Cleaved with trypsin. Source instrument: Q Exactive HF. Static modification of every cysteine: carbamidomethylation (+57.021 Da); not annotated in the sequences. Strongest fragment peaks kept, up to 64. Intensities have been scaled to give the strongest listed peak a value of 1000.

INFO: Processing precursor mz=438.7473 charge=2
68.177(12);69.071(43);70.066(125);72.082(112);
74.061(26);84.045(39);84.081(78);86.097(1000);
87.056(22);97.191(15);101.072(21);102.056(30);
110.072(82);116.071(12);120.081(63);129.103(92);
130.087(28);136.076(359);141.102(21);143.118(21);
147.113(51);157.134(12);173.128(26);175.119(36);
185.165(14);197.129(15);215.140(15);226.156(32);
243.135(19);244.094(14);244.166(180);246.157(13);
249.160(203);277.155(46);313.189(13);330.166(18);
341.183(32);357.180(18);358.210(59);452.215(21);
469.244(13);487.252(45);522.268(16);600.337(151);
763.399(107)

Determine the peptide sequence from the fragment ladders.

Precursor m/z 438.7473, charge 2+, neutral mass 875.480 Da.

The y ladder begins at 19.018 (water plus a proton) and is read from the C-terminus:
y1 147.113: +128.095 = K
y2 244.166: +97.053 = P
y3 358.210: +114.044 = N
y4 487.252: +129.042 = E
y5 600.337: +113.085 = L/I
y6 763.399: +163.062 = Y
From: last y ion; to: whole peptide (MH+); difference: 113.09 = L/I

Peptide matched to the spectrum: IYLENPK, computed mass 875.475 Da. The mass differences alone cannot distinguish L from I.

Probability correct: 0.99
Fragment ions: 147.113 [y1] | 244.166 [y2] | 358.210 [y3] | 487.252 [y4] | 600.337 [y5] | 763.399 [y6] | 277.155 [b2] | 129.103 [y1-H2O] | 130.087 [y1-NH3] | 226.156 [y2-H2O] | 341.183 [y3-NH3] | 469.244 [y4-H2O] | 249.160 [a2] | 215.140 [internal LE-CO] | 243.135 [internal LE] | 244.094 [internal EN] | 357.180 [internal LEN] | 70.066 [P immonium] | 84.045 [E-H2O immonium] | 84.081 [K-NH3 immonium] | 86.097 [L/I immonium] | 87.056 [N immonium] | 102.056 [E immonium] | 136.076 [Y immonium]